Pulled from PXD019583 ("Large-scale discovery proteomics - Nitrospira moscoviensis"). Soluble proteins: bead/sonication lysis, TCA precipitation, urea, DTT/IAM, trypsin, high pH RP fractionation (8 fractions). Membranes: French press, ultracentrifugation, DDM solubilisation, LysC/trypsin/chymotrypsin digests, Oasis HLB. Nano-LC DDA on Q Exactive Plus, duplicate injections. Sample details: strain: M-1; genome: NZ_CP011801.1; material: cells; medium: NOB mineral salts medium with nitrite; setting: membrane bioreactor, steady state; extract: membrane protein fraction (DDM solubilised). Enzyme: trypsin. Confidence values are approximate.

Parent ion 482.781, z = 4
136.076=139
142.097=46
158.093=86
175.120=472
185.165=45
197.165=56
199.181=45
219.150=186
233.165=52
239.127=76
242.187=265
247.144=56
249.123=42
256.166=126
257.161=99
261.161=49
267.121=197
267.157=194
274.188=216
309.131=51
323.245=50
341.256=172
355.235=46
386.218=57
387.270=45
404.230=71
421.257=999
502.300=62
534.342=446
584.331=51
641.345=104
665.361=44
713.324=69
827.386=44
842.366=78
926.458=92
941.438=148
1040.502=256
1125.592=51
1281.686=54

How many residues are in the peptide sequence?
The peptide has 16 residues.

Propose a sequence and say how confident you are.
LKVVESRPEENLLFVR
ID confidence: almost certain
Close rivals: none

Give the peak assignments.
{"158.093": "y1-NH3", "175.120": "y1", "219.150": "FV-CO internal", "233.165": "LF-CO internal", "242.187": "b2", "247.144": "FV internal", "257.161": "y2-NH3", "261.161": "LF internal", "274.188": "y2", "323.245": "b3-H2O", "341.256": "b3", "404.230": "y3-NH3", "421.257": "y3", "534.342": "y4", "641.345": "b11²⁺", "1281.686": "b11"}

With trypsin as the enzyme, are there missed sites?
Missed cleavage count: 1; located after K2.

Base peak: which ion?
The signal at m/z 421.257 is annotated y3: the last 3 residues (FVR), charge 1+.

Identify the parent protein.
Large ribosomal subunit protein uL3 (rplC, A0A0K2G9U3), residues 172 to 187.